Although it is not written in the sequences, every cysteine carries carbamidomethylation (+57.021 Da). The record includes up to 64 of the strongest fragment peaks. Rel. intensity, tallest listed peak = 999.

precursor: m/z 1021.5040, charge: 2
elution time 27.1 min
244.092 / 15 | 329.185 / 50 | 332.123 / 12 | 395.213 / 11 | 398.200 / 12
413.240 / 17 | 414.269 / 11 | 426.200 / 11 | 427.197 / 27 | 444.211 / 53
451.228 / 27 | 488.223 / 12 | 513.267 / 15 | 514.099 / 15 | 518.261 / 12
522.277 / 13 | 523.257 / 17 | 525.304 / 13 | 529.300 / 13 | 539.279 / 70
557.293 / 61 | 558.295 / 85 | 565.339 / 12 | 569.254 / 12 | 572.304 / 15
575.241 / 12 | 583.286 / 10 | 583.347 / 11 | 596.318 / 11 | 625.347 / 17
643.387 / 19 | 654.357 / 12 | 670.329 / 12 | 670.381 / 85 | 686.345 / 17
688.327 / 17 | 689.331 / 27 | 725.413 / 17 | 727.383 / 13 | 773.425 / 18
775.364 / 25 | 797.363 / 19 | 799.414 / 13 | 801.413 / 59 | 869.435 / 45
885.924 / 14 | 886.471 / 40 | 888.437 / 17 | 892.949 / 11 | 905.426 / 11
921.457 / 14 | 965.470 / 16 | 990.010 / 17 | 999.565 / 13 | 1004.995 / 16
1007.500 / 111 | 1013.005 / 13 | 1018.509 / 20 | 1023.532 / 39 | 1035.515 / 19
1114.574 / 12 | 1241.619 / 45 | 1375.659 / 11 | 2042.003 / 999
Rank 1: LSGADILMSFPLQM[+15.9949]AFER
Assignment confidence: 0.99
Formula: C91H144N22O27S2
Mass error: -3.8 ppm
Matched intensity: 70%
Protein: Glutathione S-transferase 1 (GTT1, P40582)
Species: Saccharomyces cerevisiae
Precursor neutral mass: 2040.993 Da
Fragment ions: y(3) +FER 451.228, y(4) +A 522.277, y(6) +QM[+15.9949] 797.363, y(8) +PL 1007.500, y(10) +SF 1241.619, y(15) 2+ 892.949, y(16) 2+ +G 921.457, b(4) 329.185, b(5) +D 444.211, b(6) +I 557.293, b(7) +L 670.381, b(8) +M 801.413, b(9) +S 888.437, b(10) +F 1035.515, b(5)-H2O 426.200, b(6)-H2O 539.279, b(11)-H2O 1114.574, a(6) 529.300, a(8) 773.425, prec-NH3 2+ 1013.005, prec 2042.003, internal GAD 244.092, internal ADIL 413.240

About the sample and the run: The sample material stems from Saccharomyces cerevisiae. Sample details: strain: BY4741; material: isolated vacuoles; genotype: vps35 deletion; time: stationary phase. Cleaved with trypsin. The peptides were measured on timsTOF Pro.